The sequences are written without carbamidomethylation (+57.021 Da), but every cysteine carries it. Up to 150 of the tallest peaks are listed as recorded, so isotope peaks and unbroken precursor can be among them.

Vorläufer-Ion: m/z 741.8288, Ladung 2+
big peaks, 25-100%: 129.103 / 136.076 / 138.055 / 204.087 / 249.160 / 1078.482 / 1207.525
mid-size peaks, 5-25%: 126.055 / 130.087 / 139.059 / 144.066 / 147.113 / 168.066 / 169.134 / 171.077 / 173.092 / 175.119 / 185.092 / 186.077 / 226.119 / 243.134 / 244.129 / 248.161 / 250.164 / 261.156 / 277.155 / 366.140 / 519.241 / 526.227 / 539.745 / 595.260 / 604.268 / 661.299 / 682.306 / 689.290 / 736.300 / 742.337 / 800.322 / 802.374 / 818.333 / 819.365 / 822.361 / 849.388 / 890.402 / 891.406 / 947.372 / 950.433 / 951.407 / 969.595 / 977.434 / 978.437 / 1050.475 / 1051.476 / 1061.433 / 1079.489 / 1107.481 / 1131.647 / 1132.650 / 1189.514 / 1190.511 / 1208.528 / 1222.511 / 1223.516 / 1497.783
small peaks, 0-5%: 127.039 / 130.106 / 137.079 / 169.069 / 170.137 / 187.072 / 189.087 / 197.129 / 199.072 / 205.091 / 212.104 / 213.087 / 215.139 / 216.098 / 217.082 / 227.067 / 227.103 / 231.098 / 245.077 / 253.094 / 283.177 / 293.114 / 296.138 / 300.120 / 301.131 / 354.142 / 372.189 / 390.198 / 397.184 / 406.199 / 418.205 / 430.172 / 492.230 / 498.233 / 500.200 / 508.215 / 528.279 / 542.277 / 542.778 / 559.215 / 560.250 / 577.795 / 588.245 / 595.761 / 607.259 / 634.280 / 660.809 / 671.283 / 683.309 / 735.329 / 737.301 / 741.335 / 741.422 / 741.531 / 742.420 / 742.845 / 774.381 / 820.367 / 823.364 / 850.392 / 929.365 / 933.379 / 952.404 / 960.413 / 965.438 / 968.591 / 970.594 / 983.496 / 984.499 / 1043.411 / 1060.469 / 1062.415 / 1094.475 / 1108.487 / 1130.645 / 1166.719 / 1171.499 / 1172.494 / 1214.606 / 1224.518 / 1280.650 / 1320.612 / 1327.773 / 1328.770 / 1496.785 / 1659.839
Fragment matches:
* 147.113 = y1 +K
* 248.161 = y2 +T
* 492.230 = y4 +ED
* 607.259 = y5 +D
* 736.300 = y6 +E
* 849.388 = y7 +I
* 950.433 = y8 +T
* 1051.476 = y9 +T
* 217.082 = b2 +ES
* 129.103 = y1-H2O
* 130.087 = y1-NH3
* 199.072 = b2-H2O
* 300.120 = b3-H2O
* 189.087 = a2
* 130.106 = y1-H2O isotope
* 737.301 = y6 isotope
* 850.392 = y7 isotope
Hits:
1. ESTNTTIEDEDTK (confidence 0.90)
PTMs: none; Calculated monoisotopic mass: 1481.6369 Da; Mass error: +4.1 ppm; Matched intensity: 10%; Measured neutral mass: 1481.643 Da; Stretches of unproven order: E1-S2, T3-N4, E10-D11

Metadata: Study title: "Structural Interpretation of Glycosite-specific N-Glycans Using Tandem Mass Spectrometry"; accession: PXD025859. Conditions of this sample: organism: Mus musculus; material: brain; treatment: sialidase. The sample was digested using trypsin. Instrument used: Orbitrap Fusion Lumos. Fragmentation used: HCD.